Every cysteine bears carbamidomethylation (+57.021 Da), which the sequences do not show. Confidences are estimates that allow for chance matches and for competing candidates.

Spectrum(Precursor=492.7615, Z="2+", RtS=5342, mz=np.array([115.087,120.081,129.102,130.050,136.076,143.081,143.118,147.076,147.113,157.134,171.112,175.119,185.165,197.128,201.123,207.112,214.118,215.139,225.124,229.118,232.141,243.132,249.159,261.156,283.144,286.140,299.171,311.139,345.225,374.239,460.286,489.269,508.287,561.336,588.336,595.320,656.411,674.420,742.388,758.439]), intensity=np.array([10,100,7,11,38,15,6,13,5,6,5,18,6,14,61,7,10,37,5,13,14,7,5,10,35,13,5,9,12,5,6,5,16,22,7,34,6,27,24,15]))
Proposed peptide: ELFSYIGR
Chance of being right: 99%
Could also be: none found
Modifications: none
Molecular formula: C46H69N11O13
Calculated mass: 983.5076 Da
Cleavages seen: 6 of 7
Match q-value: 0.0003
Precursor neutral mass: 983.508 Da
Interpreted peaks:
120.081,Imm-F
136.076,Imm-Y
143.118,int. IG-CO
171.112,int. IG
175.119,y1
215.139,a2
225.124,b2-H2O
232.141,y2
243.132,b2
345.225,y3
508.287,y4
595.320,y5
742.388,y6

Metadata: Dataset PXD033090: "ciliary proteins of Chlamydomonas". Sample species: Chlamydomonas reinhardtii. Sample details: strain: 21gr (CC-1690, mt+); genotype: wild type; material: cilia. Digestion: trypsin. Instrument used: Q Exactive HF. Fragmentation used: HCD.